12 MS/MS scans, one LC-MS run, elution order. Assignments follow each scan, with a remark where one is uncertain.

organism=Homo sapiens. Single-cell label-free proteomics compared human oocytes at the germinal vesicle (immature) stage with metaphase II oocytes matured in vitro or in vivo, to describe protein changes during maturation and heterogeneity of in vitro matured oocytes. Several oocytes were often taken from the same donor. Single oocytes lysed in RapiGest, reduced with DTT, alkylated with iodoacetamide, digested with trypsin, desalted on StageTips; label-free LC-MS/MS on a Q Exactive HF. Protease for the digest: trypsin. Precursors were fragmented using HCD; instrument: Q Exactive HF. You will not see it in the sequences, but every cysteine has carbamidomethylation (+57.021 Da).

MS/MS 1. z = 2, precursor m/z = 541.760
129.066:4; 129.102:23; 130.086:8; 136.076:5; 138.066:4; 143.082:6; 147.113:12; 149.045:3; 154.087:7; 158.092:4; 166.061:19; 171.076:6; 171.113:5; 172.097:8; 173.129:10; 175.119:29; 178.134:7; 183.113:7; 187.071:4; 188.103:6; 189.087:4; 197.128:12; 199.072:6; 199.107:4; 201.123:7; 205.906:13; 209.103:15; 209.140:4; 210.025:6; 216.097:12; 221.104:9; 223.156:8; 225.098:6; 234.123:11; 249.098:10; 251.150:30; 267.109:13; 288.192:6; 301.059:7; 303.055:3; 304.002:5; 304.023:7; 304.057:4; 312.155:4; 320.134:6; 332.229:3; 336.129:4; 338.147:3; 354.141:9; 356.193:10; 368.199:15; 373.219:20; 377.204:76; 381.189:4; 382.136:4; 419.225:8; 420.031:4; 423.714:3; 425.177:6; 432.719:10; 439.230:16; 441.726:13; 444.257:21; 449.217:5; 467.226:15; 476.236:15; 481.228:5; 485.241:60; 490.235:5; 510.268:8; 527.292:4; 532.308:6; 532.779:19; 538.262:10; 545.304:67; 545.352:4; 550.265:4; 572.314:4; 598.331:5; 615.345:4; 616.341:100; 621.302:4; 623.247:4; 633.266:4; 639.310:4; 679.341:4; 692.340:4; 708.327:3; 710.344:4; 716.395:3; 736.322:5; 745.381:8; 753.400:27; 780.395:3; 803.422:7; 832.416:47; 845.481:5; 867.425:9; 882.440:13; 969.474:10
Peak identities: y1-H2O = 129.102, y1-NH3 = 130.086, y1 = 147.113, a2 = 188.103, b2-NH3 = 199.072, b2 = 216.097, y5 = 419.225, y6 = 532.308, y7-CH4SO = 615.345, y7 = 679.341, y8-CH4SO = 716.395, y8 = 780.395, y9-CH4SO = 803.422, y9 = 867.425
Leading candidate: NTSTM[Oxidation]IGAGSK - fairly high, 90%
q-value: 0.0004 | Organism: Homo sapiens

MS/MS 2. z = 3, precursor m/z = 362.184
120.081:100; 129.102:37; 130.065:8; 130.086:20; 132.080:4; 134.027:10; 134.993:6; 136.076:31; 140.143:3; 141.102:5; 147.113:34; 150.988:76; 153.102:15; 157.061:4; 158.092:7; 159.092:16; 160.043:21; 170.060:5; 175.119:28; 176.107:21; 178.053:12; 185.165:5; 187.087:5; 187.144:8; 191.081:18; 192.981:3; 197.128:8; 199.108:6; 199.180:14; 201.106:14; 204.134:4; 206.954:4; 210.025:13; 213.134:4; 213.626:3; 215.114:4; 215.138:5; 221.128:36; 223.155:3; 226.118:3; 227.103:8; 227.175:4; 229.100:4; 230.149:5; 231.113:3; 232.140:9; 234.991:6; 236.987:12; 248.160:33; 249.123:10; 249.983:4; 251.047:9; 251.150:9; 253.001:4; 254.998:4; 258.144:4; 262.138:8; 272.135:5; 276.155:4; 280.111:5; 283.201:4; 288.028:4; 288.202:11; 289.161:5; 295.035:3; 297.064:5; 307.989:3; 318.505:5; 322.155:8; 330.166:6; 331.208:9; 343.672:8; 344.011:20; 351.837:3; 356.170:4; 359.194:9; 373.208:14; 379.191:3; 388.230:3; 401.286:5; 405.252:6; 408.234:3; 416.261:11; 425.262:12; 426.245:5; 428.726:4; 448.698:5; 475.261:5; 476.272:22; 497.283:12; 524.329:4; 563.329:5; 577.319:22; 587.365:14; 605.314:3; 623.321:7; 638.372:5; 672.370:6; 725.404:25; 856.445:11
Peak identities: y1-NH3 = 158.092, y1 = 175.119, a2 = 201.106, y3++ = 213.134, b2 = 229.100, y2 = 288.202, y8+++ = 318.505, y3-NH3 = 408.234, y3 = 425.262, y7++ = 428.726, y4 = 524.329, y5 = 638.372, y6 = 725.404, y7 = 856.445
Leading candidate: MPMSNVHLR - fairly high, 90%
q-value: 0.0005 | Organism: Homo sapiens

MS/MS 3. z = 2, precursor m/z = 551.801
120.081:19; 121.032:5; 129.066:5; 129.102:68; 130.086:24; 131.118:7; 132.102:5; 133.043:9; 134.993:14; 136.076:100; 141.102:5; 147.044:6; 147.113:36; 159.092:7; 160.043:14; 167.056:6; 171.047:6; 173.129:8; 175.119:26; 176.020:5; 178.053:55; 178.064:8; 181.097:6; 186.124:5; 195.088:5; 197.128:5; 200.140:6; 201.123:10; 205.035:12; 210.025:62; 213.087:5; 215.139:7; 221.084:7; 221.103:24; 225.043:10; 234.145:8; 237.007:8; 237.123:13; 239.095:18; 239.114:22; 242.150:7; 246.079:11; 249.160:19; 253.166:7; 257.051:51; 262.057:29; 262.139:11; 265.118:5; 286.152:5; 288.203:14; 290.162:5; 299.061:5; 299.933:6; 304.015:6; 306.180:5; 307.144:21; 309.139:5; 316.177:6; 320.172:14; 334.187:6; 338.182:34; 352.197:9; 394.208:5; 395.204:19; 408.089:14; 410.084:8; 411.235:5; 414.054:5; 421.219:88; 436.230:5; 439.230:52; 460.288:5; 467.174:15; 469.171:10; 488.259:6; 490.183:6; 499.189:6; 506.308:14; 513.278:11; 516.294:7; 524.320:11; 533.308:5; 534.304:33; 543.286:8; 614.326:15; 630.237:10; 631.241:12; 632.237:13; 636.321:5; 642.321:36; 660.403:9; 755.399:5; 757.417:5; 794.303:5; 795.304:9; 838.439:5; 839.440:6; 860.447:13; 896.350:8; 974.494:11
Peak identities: y1-H2O = 129.102, y1-NH3 = 130.086, y1 = 147.113, imm. W = 159.092, b2 = 186.124, y2 = 262.139, precursor-NH3++ = 543.286, y8 = 974.494
Leading candidate: KGNLEWLDK - fairly high, 90%
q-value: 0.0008 | Organism: Homo sapiens

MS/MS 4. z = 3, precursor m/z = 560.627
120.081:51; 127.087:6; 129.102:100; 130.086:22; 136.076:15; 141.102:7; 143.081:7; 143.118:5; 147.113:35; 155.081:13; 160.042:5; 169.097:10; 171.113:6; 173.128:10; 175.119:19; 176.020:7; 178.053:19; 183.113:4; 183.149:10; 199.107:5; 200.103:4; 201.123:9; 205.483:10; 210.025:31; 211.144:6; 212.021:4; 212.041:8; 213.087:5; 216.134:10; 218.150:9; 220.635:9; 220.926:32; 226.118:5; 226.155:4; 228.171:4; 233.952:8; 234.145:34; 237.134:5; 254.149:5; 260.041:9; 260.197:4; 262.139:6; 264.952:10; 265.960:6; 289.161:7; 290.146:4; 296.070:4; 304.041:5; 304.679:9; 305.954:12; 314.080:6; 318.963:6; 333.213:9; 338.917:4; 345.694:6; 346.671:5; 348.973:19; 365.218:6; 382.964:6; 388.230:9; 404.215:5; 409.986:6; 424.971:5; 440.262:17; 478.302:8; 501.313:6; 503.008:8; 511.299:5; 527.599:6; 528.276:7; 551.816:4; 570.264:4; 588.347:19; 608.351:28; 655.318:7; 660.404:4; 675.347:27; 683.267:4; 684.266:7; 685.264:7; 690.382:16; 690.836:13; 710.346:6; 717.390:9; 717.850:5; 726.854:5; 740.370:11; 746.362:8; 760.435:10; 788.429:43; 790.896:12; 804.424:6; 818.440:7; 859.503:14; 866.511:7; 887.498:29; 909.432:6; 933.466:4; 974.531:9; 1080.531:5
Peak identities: imm. F = 120.081, y1-H2O = 129.102, y1-NH3 = 130.086, y1 = 147.113, y3++ = 183.113, y2-NH3 = 201.123, b2-NH3 = 211.144, y2 = 218.150, b2 = 228.171, y6++ = 345.694, y3 = 365.218, y4 = 478.302, y13+++ = 527.599, y6 = 690.382, y12-H2O++ = 717.850, y12++ = 726.854, y13++ = 790.896, y7 = 804.424, y8 = 933.466, y9 = 1080.531
Leading candidate: VKEDKFENPDLFAK - high, 99%
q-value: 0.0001 | Organism: Homo sapiens
Likely also present: REELFIVSK (2+, m/z 560.82): y2 = 234.145, y3 = 333.213, b4 = 528.276, b5 = 675.347, b6 = 788.429, b7 = 887.498, b8 = 974.531

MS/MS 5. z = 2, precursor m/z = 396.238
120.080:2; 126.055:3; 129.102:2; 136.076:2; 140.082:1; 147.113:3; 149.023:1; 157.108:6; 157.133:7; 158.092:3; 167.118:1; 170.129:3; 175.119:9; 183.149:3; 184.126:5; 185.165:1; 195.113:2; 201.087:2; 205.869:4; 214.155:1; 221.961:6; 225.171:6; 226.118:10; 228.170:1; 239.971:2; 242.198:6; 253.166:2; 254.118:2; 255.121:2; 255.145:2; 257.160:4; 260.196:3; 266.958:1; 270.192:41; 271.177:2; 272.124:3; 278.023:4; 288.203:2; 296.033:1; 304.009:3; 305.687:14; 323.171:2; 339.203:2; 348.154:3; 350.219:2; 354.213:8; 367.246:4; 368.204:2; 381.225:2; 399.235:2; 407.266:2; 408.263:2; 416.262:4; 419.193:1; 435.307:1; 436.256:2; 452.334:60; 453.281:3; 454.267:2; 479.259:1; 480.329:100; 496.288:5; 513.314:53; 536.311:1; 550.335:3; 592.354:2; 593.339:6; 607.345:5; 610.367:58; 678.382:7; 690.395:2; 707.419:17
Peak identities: imm. F = 120.080, y1-H2O = 129.102, y1 = 147.113, a2 = 157.133, b2-H2O = 167.118, a3 = 228.170, y2 = 260.196, y3 = 407.266, y4 = 536.311, y5 = 607.345, y6 = 678.382
Leading candidate: LAAEFLK - fairly high, 90%
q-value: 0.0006

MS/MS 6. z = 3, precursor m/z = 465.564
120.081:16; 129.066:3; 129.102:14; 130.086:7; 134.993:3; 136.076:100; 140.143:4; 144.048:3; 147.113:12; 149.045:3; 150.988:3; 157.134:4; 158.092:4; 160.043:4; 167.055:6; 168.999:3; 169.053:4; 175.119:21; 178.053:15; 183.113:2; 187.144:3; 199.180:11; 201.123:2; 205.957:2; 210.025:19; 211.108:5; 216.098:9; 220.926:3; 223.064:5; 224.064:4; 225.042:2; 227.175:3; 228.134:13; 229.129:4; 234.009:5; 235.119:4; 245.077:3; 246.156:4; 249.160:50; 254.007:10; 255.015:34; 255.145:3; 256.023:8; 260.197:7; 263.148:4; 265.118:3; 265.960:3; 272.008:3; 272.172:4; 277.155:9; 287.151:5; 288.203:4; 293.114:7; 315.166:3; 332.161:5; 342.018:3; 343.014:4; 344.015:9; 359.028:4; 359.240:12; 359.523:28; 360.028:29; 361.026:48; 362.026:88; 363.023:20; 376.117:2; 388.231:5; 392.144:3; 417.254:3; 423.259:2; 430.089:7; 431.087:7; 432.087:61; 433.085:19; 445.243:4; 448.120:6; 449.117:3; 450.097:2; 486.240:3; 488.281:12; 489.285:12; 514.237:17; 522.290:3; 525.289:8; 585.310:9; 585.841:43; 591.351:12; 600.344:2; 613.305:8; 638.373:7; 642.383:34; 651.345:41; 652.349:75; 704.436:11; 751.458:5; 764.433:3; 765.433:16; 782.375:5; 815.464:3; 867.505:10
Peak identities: imm. F = 120.081, y1-H2O = 129.102, y1-NH3 = 130.086, y1 = 147.113, y2 = 260.197, a4 = 486.240, b4 = 514.237, y4 = 522.290, a5 = 585.310, b5 = 613.305, y6 = 782.375
Leading candidate: NRENVMEDFLK - fairly high, 90%
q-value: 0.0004 | Organism: Homo sapiens

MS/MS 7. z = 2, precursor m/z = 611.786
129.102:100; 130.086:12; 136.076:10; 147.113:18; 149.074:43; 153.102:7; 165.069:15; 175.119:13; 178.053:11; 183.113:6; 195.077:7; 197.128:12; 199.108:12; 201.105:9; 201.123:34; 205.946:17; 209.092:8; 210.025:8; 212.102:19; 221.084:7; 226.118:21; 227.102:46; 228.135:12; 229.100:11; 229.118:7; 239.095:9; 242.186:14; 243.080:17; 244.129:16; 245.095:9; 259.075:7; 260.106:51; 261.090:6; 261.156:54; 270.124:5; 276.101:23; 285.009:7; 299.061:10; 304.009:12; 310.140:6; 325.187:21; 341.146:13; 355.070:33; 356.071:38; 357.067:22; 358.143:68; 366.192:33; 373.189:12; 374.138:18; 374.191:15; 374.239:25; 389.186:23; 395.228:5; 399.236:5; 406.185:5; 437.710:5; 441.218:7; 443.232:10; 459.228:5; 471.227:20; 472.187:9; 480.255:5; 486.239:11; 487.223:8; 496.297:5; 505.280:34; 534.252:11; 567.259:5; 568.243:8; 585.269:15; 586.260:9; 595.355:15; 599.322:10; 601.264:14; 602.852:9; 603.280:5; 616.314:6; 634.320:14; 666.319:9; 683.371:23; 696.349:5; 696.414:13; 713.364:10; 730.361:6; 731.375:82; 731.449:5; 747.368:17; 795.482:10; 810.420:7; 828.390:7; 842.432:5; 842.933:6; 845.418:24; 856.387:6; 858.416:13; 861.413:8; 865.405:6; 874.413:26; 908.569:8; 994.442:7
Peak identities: y1-H2O = 129.102, y1-NH3 = 130.086, y1 = 147.113, a2 = 201.123, b2 = 229.118, y2-NH3 = 244.129, y2 = 261.156, y5 = 534.252, y8 = 865.405, y9 = 994.442
Leading candidate: DIESLMSEGNK - medium, 75% / IDDFNDELNK - very low, 5%
Different peptides fit this precursor.
Likely also present: MQLKPM[Oxidation]EINPEMLNK (3+, m/z 611.31): b2 = 260.106, b3 = 373.189, y3 = 374.239, y4 = 505.280, y5 = 634.320, y6 = 731.375, y7 = 845.418, b7 = 874.413

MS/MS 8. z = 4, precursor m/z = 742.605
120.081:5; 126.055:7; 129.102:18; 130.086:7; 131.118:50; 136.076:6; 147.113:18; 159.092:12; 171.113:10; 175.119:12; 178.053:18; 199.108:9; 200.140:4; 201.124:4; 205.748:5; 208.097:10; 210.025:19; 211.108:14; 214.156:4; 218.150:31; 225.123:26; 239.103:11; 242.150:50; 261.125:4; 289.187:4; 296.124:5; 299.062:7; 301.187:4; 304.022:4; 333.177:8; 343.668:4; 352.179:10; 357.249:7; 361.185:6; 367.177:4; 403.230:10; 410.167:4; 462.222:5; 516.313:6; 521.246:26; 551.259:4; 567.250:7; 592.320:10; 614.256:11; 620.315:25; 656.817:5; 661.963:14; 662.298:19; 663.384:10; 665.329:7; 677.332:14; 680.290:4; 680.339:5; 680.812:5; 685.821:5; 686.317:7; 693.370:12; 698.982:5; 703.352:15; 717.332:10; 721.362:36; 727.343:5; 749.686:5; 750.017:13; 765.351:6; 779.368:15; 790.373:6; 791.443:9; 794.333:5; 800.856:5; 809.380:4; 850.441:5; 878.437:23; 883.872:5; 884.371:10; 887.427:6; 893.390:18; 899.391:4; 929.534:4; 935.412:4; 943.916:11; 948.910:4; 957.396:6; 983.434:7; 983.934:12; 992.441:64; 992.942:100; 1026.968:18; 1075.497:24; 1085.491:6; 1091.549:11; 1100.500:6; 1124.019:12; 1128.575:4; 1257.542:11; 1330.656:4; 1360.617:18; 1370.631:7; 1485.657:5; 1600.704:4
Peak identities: imm. Y = 136.076, y1 = 175.119, b4++ = 261.125, b6-H2O++ = 352.179, b6++ = 361.185, b4 = 521.246, y4 = 567.250, a5 = 592.320, b5 = 620.315, y5 = 680.339, y10++ = 680.812, a6 = 693.370, b6-H2O = 703.352, y17+++ = 717.332, b6 = 721.362, y18+++ = 749.686, y6 = 809.380, y16++ = 1026.968, y17++ = 1075.497, y8 = 1100.500, y18++ = 1124.019, y10 = 1360.617
Leading candidate: RSYNVTPPPIEESHPYYQEIYNDR - fairly high, 90%
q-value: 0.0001 | Organism: Homo sapiens
Likely also present: LQPTWNDLGDKYNSMEDAK (3+, m/z 742.35): y1 = 147.113, y2 = 218.150, b2 = 242.150, y3 = 333.177, y4 = 462.222, y6 = 680.290, y7 = 794.333, y8 = 957.396, y9 = 1085.491, y11 = 1257.542, y12 = 1370.631, y13 = 1485.657

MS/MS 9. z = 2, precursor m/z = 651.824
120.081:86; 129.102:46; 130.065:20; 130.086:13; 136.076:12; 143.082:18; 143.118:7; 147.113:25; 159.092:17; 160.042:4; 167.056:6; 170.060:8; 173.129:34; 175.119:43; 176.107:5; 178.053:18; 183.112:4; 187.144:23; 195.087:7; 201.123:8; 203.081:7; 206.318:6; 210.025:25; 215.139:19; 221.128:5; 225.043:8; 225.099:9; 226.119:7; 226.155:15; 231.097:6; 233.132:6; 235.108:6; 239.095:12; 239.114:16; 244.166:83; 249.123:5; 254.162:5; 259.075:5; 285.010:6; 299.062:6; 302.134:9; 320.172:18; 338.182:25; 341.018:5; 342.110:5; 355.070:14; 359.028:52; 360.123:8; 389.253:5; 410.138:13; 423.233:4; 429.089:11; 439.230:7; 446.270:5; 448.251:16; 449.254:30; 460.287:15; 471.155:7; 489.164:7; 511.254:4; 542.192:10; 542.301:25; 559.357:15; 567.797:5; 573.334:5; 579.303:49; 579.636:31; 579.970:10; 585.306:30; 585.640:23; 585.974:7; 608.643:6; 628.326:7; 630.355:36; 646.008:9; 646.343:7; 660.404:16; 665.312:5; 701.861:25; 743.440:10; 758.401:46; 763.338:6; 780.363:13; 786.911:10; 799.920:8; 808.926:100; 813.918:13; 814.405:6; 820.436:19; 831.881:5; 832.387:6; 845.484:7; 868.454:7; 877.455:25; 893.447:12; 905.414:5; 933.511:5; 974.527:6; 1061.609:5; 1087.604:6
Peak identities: y1 = 175.119, b2 = 259.075, b3-H2O = 342.110, b3 = 360.123, y3 = 389.253, b4-H2O = 471.155, b4 = 489.164, b5-H2O = 542.192, y5 = 573.334, y6 = 630.355, y7 = 743.440
Leading candidate: [Gln->pyro-Glu]-QM[Oxidation]TEAIGPSTIR - fairly high, 90%
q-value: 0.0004 | Organism: Homo sapiens

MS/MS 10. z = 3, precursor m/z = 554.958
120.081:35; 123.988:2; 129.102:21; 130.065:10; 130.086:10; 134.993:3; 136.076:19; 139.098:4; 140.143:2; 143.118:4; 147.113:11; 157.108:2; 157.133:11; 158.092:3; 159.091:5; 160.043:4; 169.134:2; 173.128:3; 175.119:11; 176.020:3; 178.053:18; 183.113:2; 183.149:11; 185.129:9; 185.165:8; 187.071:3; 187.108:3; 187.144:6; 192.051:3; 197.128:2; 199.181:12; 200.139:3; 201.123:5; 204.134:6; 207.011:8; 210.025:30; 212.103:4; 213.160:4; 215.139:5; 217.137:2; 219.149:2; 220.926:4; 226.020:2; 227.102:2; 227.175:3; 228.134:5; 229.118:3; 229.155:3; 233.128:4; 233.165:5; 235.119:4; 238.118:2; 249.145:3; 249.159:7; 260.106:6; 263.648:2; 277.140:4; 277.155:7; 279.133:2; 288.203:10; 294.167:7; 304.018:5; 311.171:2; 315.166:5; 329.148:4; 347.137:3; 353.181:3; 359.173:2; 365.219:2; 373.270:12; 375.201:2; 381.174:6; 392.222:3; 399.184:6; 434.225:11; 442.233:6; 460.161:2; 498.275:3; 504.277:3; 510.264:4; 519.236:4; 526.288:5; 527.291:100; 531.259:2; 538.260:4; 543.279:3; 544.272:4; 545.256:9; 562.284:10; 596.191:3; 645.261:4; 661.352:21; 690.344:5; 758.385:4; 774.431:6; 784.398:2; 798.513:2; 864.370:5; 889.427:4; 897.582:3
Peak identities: y1-H2O = 129.102, y1-NH3 = 130.086, y1 = 147.113, a2 = 157.133, b2 = 185.129, y2-NH3 = 187.108, y2 = 204.134, y3-H2O = 315.166, y4 = 434.225, y9++ = 510.264, b5 = 531.259, y5-H2O = 544.272, y5-NH3 = 545.256, y5 = 562.284, y6 = 661.352, b7 = 758.385, y7 = 774.431, b8 = 889.427
Leading candidate: ALMQSLNMLVQTEGK - high, 99%
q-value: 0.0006 | Organism: Homo sapiens

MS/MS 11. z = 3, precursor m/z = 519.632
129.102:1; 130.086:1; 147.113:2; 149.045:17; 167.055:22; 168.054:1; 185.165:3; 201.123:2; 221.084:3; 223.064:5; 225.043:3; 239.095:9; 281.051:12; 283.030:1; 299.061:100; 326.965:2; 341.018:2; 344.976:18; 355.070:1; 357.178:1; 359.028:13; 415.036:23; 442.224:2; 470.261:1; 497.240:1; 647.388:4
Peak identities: a2 = 201.123, b3 = 357.178, b4 = 470.261, y5 = 647.388
Leading candidate: DLQLLAQQPIYVR - fairly high, 90%
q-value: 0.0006 | Organism: Homo sapiens

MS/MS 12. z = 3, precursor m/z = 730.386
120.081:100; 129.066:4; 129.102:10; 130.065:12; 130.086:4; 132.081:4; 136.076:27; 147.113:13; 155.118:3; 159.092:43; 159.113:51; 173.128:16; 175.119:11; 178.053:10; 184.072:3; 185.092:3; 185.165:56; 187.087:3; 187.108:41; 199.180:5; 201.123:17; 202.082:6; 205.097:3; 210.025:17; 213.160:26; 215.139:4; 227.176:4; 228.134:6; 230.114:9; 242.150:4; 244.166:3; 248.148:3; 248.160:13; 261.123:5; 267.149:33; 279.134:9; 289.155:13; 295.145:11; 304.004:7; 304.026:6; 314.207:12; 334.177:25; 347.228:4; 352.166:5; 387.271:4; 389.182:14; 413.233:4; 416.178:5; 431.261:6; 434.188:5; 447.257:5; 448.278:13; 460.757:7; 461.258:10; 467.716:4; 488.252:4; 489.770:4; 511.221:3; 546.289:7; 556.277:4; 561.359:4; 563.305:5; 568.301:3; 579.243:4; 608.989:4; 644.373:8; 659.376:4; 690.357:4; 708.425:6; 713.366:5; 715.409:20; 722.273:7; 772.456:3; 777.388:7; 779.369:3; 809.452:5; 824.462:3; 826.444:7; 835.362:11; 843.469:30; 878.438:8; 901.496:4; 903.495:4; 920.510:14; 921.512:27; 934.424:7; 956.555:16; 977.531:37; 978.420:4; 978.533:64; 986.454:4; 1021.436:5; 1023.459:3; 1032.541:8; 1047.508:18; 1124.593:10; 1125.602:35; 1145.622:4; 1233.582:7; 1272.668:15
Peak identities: imm. W = 159.092, y1 = 175.119, a2 = 185.165, b2 = 213.160, y3 = 387.271, y7-H2O++ = 413.233, b9++ = 467.716, y9-NH3++ = 563.305, y5 = 644.373, b7 = 690.357, y6 = 715.409, y7-NH3 = 826.444, y7 = 843.469, b9 = 934.424, y8 = 956.555, b10 = 1047.508, y9-NH3 = 1125.602, b11 = 1233.582
Leading candidate: VIPHDGAEDLWIQAQELVR - high, 99%
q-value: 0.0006 | Organism: Homo sapiens
Likely also present: SVFFGPDFITVTK (2+, m/z 729.39): y1 = 147.113, b2 = 187.108, y2 = 248.160, b3 = 334.177, y3 = 347.228, y4 = 448.278, y5 = 561.359, y6 = 708.425, y8 = 920.510, y9 = 977.531, y10 = 1124.593